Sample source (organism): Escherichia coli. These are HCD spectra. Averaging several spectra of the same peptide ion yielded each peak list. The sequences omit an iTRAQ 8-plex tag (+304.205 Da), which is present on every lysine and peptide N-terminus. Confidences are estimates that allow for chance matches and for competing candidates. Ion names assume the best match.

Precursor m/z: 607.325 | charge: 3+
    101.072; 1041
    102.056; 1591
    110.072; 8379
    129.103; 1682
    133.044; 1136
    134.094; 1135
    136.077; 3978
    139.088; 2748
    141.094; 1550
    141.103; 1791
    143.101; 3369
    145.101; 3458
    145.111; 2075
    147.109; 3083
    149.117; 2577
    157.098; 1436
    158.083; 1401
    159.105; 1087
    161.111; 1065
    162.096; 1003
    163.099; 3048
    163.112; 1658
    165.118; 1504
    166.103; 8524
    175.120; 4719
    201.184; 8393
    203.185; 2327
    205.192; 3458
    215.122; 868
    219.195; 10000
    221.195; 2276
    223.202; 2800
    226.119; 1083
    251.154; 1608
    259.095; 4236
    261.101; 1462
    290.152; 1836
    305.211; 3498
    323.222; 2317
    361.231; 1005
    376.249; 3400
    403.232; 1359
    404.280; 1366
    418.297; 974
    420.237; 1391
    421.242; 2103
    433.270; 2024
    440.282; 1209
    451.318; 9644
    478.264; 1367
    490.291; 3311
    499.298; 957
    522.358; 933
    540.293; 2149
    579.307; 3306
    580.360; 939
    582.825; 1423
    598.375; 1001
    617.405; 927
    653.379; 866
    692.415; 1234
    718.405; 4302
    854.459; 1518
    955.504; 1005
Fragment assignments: 110.072 -> Imm-H; 175.120 -> y1; 718.405 -> b5; 305.211 -> tag ion; 376.249 -> b1; 490.291 -> b3; 540.293 -> y4; 433.270 -> b2; 290.152 -> y2; 854.459 -> y7; 478.264 -> y8²⁺; 403.232 -> y3; 955.504 -> y8; 653.379 -> y5
Peptide candidates: {"AGGIDFTSNLHLDR": "secure"}
Modifications: only the fixed ones | Molecular formula: C72[13C]7H126N23[15N]O25 | Theoretical neutral mass: 1818.9531 Da | Bond coverage: 11 of 13 | Taxon: Escherichia coli | Order taken from the database: I4-D5, S8-N9